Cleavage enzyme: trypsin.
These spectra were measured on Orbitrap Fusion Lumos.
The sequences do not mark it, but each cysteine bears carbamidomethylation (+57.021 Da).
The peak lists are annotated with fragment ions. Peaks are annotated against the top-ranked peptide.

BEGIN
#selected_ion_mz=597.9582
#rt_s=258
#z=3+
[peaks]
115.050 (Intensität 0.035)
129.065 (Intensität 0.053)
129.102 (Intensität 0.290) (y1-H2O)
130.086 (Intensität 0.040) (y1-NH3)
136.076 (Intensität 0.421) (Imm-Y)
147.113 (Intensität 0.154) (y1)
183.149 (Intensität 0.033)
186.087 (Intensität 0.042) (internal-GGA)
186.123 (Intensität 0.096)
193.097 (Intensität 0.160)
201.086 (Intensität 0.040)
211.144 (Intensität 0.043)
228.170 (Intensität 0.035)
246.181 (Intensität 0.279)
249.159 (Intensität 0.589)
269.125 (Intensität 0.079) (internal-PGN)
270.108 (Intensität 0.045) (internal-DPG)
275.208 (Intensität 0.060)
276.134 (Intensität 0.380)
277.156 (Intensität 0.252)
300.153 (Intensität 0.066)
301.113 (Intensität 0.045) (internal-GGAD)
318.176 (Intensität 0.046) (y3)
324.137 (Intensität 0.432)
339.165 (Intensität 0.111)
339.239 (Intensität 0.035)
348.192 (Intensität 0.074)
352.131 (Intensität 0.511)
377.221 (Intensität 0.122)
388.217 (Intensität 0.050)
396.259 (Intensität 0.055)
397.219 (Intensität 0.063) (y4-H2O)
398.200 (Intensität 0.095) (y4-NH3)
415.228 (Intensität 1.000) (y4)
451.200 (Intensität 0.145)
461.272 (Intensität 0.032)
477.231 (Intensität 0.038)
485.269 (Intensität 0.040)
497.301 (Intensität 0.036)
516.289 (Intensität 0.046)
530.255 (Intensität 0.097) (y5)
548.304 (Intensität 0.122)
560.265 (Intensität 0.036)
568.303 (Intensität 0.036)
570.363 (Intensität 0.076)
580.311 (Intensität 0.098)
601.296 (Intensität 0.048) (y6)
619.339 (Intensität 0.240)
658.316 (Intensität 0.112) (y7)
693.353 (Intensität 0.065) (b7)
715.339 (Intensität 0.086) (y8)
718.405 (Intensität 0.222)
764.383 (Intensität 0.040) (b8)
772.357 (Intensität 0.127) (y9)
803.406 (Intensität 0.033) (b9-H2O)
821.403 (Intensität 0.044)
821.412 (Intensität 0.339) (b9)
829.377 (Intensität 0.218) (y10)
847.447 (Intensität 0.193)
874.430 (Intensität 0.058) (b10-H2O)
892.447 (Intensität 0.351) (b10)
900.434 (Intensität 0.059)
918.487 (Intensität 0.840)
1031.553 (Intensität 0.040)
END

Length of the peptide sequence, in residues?
Its length is 21 residues.

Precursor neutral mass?
1790.853 Da, i.e. (m/z − 1.00728) × 3.

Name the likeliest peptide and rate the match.
1) KSYLSGGAGAAGGGGADPGNK 0.99

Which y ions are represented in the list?
y1, y3, y4, y5, y6, y7, y8, y9 and y10.

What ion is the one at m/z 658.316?
Assignment for m/z 658.316: y7, i.e. the last 7 residues (GADPGNK), charge 1+.

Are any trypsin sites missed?
1, located after K1.